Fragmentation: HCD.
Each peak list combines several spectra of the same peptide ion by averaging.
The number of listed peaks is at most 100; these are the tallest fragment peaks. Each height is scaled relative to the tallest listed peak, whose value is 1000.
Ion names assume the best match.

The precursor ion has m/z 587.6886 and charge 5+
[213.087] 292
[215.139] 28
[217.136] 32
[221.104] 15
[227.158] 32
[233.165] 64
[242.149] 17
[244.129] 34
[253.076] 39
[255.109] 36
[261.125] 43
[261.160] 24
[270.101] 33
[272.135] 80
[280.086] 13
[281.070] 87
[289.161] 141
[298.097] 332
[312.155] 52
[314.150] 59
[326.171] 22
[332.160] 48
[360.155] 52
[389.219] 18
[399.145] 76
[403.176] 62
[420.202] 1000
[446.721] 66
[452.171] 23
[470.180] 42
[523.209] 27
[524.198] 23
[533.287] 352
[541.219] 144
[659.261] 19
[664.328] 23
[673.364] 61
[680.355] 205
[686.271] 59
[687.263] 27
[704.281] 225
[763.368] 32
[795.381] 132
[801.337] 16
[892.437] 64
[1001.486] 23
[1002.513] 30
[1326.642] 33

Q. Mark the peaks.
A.
ion	m/z
int(PD)	213.087
int(TL)	215.139
int(FI-CO)	233.165
int(TAA)	244.129
int(YP)	261.125
int(FI)	261.160
a2	270.101
y2-NH3	272.135
b2-H2O	280.086
y2	289.161
b2	298.097
int(PVD)	312.155
int(LPD)	326.171
int(AYP)	332.160
int(PDF)	360.155
int(YPK)	389.219
b3	399.145
y3-NH3	403.176
y3	420.202
y7(2+)	446.721
b4-H2O	452.171
b4	470.180
b5-H2O	523.209
y4	533.287
b5	541.219
y5	680.355
b6-H2O	686.271
b6	704.281
y6	795.381
b7	801.337
y7	892.437

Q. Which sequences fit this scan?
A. C(cam)HTAAYPKPVDVNTHHTLPDFIMNR, probability 0.99

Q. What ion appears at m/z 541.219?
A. It is b5 at m/z 541.219: the first 5 residues (CHTAA), charge 1+.